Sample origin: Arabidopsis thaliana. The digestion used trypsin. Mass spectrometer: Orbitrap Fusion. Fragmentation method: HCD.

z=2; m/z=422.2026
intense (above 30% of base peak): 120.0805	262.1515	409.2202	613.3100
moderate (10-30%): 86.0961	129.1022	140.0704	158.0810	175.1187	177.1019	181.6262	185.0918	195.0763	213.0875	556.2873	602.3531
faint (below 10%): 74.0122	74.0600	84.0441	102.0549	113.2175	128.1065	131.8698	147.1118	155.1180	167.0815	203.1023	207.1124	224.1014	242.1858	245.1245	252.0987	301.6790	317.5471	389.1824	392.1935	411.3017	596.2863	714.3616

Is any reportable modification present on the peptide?
Negative.

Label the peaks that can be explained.
175.1187 y(1) | 262.1515 y(2) | 409.2202 y(3) | 556.2873 y(4) | 613.3100 y(5) | 714.3616 y(6) | 245.1245 y(2)-17 | 392.1935 y(3)-17 | 596.2863 y(5)-17 | 213.0875 b(2)-18 | 102.0549 a(1) | 203.1023 a(2) | 74.0600 immonium T | 84.0441 immonium E-18 | 120.0805 immonium F

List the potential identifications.
ETGFFSR
ID confidence: firm, 99%
Runners-up: n/a

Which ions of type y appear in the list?
y1, y2, y3, y4, y5 and y6.

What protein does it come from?
DEAD-box ATP-dependent RNA helicase 50 (RH50, Q8GUG7), residues 367 to 373 (not unique: other genes encoding it, 2).

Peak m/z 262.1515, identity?
The signal at m/z 262.1515 corresponds to y(2), namely the last 2 residues (SR), charge 1+.